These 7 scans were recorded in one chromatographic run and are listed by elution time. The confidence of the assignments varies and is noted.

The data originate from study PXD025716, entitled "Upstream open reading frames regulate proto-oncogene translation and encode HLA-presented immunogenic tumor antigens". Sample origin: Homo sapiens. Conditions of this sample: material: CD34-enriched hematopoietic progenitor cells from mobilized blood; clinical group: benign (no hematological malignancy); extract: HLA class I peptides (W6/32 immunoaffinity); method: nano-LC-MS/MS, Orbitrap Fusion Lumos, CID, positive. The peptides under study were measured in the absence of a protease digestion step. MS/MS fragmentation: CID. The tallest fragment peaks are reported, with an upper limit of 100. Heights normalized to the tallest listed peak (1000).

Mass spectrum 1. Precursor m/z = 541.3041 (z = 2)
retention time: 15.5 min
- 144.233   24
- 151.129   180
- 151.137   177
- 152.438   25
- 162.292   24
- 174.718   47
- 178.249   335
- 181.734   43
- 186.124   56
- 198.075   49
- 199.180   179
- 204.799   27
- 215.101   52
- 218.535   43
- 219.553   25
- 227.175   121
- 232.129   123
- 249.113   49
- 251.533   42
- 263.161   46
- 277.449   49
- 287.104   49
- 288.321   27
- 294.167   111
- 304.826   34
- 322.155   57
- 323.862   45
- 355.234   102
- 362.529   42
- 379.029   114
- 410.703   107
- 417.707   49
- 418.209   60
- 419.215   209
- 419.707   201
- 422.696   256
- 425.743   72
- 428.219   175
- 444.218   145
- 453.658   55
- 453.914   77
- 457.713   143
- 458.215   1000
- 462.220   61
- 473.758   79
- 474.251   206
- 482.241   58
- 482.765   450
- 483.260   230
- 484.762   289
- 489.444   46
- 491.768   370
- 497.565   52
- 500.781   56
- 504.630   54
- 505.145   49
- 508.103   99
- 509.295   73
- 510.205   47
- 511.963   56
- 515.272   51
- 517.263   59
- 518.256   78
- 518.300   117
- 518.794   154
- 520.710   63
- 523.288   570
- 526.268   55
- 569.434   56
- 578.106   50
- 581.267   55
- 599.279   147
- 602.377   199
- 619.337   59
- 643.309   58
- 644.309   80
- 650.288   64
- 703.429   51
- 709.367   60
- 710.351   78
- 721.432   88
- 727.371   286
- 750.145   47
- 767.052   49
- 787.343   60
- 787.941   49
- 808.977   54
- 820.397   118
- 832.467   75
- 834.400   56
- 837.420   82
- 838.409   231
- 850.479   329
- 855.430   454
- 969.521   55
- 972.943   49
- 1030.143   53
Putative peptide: ILQKHTENV
Confidence: near certain
Chemical formula: C47H80N14O15
Bonds covered: 8 of 8
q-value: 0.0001
Species: Homo sapiens
Annotated peaks: 855.43 [y7] | 482.77 [b8++] | 850.48 [b7] | 484.76 [y8++] | 727.37 [y6] | 838.41 [y7-NH3] | 419.22 [y7-H2O++] | 474.25 [b8-NH3++] | 419.71 [y7-NH3++] | 602.38 [b5-H2O] | 199.18 [a2] | 428.22 [y7++] | 599.28 [y5] | 232.13 [y2] | 227.18 [b2] | 355.23 [b3] | 721.43 [b6] | 837.42 [y7-H2O] | 473.76 [b8-H2O++] | 710.35 [y6-NH3] | 832.47 [b7-H2O] | 425.74 [b7++] | 462.22 [y4] | 709.37 [y6-H2O] | 581.27 [y5-H2O] | 215.10 [y2-NH3] | 703.43 [b6-H2O]

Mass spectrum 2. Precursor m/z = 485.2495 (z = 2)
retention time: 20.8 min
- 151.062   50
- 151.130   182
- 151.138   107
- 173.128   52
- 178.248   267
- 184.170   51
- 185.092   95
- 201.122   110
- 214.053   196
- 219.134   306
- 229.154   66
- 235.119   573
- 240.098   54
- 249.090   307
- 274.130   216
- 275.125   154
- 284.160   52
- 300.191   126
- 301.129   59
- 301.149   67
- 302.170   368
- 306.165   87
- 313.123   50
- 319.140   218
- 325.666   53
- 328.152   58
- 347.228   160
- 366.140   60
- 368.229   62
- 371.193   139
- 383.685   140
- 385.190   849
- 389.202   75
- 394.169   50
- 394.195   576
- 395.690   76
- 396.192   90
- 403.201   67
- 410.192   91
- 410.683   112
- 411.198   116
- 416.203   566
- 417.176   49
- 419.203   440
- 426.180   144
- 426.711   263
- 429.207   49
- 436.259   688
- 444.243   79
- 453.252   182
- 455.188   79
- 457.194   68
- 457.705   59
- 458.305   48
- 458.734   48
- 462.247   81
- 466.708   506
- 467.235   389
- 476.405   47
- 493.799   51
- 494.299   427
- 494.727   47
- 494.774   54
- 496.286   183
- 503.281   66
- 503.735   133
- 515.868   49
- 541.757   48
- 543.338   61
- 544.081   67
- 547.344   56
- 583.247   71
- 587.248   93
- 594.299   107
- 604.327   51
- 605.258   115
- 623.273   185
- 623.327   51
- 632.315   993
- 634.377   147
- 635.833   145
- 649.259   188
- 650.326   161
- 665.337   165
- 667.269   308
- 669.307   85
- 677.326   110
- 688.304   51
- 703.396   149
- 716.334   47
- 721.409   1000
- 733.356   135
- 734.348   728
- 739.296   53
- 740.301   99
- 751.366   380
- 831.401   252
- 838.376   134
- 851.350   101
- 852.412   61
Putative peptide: TM[Oxidation]SSSIKTV
Confidence: near certain
Chemical formula: C39H72N10O16S
Bonds covered: 6 of 8
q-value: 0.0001
Species: Homo sapiens
Annotated peaks: 721.41 [y7] | 751.37 [b7] | 249.09 [b2] | 219.13 [y2] | 426.71 [b8++] | 623.27 [b6] | 453.25 [p-CH4SO++] | 347.23 [y3] | 703.40 [y7-H2O] | 634.38 [y6] | 733.36 [b7-H2O] | 605.26 [b6-H2O] | 201.12 [y2-H2O] | 185.09 [b2-CH4SO] | 852.41 [b8] | 547.34 [y5]
Another precursor seems to contribute: HPGSSALHY [z=2] - 235.12 [b2] | 319.14 [y2] | 650.33 [b7] | 677.33 [y6] | 734.35 [y7] | 831.40 [y8]

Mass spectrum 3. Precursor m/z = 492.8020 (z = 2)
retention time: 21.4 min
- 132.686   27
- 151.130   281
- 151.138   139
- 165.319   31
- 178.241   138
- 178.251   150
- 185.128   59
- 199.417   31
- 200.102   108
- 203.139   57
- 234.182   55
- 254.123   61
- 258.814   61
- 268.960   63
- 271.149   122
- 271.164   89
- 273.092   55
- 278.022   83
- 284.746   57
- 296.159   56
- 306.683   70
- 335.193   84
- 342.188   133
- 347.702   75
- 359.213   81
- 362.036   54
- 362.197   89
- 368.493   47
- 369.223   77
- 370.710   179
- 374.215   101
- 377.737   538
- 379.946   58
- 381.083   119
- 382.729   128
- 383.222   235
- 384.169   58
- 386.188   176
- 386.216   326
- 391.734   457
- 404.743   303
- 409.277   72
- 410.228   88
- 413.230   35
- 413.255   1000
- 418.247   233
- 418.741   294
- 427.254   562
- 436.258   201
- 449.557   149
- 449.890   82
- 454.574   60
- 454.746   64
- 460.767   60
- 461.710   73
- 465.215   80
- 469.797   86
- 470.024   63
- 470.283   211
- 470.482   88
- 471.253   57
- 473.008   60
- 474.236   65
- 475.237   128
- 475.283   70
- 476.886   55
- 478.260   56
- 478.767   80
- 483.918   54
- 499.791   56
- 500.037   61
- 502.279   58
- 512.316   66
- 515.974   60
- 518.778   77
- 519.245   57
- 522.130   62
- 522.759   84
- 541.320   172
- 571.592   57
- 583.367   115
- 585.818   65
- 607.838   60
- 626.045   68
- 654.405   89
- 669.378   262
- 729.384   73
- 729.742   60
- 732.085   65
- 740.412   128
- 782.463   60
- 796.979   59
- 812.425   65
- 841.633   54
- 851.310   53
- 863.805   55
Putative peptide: NRAKAQIAL
Confidence: near certain
Chemical formula: C42H77N15O12
Bonds covered: 7 of 8
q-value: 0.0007
Species: Homo sapiens
Annotated peaks: 427.25 [b8++] | 391.73 [b7++] | 418.74 [b8-NH3++] | 669.38 [b6] | 383.22 [b7-NH3++] | 418.25 [b8-H2O++] | 470.28 [b4] | 541.32 [b5] | 342.19 [b3] | 382.73 [b7-H2O++] | 271.15 [b2] | 271.16 [b5++] | 335.19 [b6++] | 254.12 [b2-NH3] | 782.46 [b7] | 185.13 [y2-H2O] | 203.14 [y2]

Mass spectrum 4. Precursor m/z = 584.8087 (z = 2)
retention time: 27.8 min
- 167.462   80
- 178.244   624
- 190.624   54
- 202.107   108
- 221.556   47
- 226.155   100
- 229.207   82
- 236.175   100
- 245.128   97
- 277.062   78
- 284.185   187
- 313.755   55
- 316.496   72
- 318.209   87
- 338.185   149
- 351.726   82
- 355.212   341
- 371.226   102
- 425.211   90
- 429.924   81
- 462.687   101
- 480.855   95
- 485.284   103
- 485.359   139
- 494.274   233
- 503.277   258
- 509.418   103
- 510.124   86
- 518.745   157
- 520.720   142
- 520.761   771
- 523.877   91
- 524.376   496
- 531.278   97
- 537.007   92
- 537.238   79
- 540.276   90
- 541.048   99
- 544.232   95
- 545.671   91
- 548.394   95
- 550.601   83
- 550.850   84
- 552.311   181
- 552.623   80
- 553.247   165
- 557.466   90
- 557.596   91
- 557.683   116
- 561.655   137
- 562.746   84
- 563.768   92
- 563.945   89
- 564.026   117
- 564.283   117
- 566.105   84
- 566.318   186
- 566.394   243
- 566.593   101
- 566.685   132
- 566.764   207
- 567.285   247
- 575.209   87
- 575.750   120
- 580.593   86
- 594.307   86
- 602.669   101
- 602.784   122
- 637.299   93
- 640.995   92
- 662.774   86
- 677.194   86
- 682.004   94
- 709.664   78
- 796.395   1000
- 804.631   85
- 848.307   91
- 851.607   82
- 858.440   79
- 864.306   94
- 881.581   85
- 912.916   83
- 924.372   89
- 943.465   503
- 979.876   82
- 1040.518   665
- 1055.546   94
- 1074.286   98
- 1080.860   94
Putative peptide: KPFGNSISRY
Confidence: near certain
Chemical formula: C53H81N15O15
Bonds covered: 6 of 9
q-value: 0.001
Species: Homo sapiens
Annotated peaks: 796.40 [y7] | 520.76 [y9++] | 1040.52 [y9] | 943.47 [y8] | 355.21 [b3-H2O] | 494.27 [b9++] | 338.19 [y2] | 226.16 [b2] | 425.21 [y3]

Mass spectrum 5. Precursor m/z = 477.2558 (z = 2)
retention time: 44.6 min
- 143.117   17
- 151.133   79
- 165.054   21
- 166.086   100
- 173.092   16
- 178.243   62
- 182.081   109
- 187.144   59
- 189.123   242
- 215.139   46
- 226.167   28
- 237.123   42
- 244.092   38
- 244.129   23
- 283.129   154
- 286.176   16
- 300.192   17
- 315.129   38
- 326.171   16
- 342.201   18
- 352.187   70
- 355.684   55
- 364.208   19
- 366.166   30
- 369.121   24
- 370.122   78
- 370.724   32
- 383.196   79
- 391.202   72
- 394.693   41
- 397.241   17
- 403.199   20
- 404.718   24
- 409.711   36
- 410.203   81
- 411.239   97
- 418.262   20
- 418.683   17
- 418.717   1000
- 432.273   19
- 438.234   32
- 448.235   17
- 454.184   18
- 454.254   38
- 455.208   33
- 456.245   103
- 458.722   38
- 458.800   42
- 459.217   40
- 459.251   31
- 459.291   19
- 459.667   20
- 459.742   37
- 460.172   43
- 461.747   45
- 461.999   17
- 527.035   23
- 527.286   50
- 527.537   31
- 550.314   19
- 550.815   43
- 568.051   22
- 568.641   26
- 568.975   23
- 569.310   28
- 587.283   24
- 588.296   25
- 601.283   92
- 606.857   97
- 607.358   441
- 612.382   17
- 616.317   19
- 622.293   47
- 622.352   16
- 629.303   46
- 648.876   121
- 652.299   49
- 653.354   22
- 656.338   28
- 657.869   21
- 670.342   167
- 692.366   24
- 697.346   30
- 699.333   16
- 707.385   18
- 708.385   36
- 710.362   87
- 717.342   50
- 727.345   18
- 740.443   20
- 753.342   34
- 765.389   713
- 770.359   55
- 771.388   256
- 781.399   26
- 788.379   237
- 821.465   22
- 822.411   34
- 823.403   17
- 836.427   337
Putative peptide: none found

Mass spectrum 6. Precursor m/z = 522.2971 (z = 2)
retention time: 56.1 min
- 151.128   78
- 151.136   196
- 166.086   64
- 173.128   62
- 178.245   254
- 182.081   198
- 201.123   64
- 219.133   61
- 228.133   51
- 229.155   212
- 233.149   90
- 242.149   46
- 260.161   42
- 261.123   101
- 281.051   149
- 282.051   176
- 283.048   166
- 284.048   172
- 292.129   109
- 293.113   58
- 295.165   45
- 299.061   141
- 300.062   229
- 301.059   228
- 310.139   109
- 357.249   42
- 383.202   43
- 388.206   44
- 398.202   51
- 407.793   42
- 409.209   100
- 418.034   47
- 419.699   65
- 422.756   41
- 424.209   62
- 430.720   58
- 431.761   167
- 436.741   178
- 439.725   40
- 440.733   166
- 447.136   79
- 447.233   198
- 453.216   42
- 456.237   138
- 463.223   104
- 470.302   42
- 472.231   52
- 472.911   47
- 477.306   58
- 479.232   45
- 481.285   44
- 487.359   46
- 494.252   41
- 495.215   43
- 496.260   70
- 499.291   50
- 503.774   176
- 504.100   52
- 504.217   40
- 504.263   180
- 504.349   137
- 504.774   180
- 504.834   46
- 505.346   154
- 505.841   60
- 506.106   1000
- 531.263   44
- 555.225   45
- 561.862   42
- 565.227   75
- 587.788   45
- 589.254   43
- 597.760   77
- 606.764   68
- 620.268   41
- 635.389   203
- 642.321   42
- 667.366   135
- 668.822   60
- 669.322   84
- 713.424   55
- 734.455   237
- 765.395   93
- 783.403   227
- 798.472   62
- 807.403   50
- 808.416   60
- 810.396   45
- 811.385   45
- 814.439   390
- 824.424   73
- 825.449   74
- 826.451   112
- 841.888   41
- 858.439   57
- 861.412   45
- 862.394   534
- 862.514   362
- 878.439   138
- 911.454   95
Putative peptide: SALHIIVQY
Confidence: very likely
Chemical formula: C49H78N12O13
Bonds covered: 3 of 8
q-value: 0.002
Species: Homo sapiens
Annotated peaks: 862.51 [b8] | 734.46 [b7] | 635.39 [b6] | 182.08 [y1] | 431.76 [b8++] | 292.13 [y2-H2O] | 310.14 [y2] | 409.21 [y3] | 293.11 [y2-NH3] | 422.76 [b8-H2O++]

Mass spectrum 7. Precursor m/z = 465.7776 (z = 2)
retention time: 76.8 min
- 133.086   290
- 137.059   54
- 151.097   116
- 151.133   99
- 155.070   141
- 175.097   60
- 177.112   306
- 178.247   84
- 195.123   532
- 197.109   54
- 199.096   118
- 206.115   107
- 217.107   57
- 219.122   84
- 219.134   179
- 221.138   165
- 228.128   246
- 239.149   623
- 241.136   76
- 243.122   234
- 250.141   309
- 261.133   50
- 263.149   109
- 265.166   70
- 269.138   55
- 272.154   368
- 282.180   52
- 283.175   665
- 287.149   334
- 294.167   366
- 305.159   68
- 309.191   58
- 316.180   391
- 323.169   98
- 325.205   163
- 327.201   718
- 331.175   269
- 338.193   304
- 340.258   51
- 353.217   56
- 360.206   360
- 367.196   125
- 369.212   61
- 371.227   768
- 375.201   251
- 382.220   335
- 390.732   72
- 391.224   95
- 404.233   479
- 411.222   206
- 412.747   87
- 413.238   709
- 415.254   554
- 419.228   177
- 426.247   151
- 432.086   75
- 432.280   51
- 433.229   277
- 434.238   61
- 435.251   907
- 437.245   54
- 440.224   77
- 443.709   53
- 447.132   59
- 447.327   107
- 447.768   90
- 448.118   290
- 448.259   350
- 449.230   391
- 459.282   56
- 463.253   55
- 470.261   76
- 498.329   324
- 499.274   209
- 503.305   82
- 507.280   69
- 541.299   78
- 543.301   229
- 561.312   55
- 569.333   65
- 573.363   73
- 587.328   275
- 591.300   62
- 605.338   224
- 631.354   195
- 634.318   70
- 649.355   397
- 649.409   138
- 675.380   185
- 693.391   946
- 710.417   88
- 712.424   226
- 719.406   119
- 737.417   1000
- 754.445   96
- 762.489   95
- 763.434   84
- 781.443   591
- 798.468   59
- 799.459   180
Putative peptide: LLIGTDVSL
Confidence: very likely
Chemical formula: C42H75N9O14
Bonds covered: 4 of 8
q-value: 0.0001
Species: Homo sapiens
Annotated peaks: 781.44 [b8-H2O] | 498.33 [b5] | 433.23 [y4] | 712.42 [b7] | 799.46 [b8] | 219.13 [y2] | 591.30 [y6] | 340.26 [b3]